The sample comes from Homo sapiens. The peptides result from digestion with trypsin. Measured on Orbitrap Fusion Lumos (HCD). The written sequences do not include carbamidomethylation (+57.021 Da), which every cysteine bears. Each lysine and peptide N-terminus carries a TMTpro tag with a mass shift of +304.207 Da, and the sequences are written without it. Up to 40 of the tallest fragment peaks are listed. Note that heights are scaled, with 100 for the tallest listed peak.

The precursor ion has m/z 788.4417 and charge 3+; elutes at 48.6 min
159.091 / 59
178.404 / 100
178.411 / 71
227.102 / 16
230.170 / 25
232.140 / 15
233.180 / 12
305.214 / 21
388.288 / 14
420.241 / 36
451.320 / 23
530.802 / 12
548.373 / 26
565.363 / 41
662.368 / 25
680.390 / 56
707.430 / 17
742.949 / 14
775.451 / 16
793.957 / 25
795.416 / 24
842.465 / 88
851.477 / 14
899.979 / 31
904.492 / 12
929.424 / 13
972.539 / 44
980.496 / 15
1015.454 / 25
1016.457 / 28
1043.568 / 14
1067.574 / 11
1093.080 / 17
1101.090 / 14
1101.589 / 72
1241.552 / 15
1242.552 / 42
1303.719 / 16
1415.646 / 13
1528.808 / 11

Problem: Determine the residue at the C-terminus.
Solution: That is lysine (K).

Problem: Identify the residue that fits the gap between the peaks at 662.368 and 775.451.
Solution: The distance between the peaks is 113.083, which fits the residue mass of leucine or isoleucine (L/I), 113.084.

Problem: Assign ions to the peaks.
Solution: 451.320 (y1 +K), 565.363 (y2 +N), 680.390 (y3 +D), 795.416 (y4 +N(deam)), 980.496 (y6 +GQ), 1303.719 (y9 +PIL), 851.477 (y12 2+ +IER), 972.539 (y14 2+ +LE), 420.241 (b1 +D), 662.368 (b3 +LE), 775.451 (b4 +I), 904.492 (b5 +E), 530.802 (b6 2+ +R), 842.465 (b12 2+), 899.979 (b13 2+ +D), 1043.568 (b6-NH3), 305.214 (intact tag)

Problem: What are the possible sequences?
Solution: DLEIERPILGQN(deam)DNK (confident)

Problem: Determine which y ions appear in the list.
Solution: y1, y2, y3, y4, y6, y9, y12 and y14.